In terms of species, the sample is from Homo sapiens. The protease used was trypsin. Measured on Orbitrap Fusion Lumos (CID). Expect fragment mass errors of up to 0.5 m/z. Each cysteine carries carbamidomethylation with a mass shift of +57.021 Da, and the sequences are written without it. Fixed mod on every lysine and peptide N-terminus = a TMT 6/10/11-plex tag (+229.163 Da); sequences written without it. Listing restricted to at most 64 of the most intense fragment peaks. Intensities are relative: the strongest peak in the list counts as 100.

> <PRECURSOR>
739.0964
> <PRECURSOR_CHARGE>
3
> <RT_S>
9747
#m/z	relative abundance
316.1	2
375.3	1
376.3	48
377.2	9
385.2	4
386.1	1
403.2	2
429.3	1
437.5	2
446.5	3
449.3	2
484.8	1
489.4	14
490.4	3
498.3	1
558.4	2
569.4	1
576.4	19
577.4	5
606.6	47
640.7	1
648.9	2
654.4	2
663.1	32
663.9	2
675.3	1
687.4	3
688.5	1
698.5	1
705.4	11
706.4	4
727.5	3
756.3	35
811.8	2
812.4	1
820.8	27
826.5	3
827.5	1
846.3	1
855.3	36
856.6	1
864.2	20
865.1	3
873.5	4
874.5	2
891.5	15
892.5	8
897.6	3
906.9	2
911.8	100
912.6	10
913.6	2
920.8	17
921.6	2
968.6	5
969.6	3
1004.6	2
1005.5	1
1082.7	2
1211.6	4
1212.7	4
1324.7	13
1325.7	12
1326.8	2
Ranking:
  LLLEQAANEIWESIK	99%
PTMs: only the fixed ones
Formula: C96[13C]8H169N21[15N]2O29
Calculated mass: 2214.2666 Da
Explained intensity: 89%
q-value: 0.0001
From protein: Ubiquitin-like modifier-activating enzyme ATG7 (ATG7, O95352)
Protein's organism: Homo sapiens
Residues the ladder does not order: L1-Q5, N8-E9
Explained peaks: y1 at 376.3; y1 13C at 377.2; y5++ at 446.5; y2 at 489.4; y2 13C at 490.4; y3 at 576.4; y3 13C at 577.4; b9++ at 606.6; b10++ at 663.1; y4-H2O at 687.4; y4-H2O 13C at 688.5; y4 at 705.4; y4 13C at 706.4; b11++ at 756.3; b12++ at 820.8; b5 at 826.5; b5 13C at 827.5; b13-H2O++ at 855.3; b13++ at 864.2; y5-H2O at 873.5; y5-H2O 13C at 874.5; y5 at 891.5; y5 13C at 892.5; b6 at 897.6; b14-H2O++ at 911.8; b14++ at 920.8; b7 at 968.6; b7 13C at 969.6; y6 at 1004.6; y6 13C at 1005.5; b9 at 1211.6; b9 13C at 1212.7; b10 at 1324.7; b10 13C at 1325.7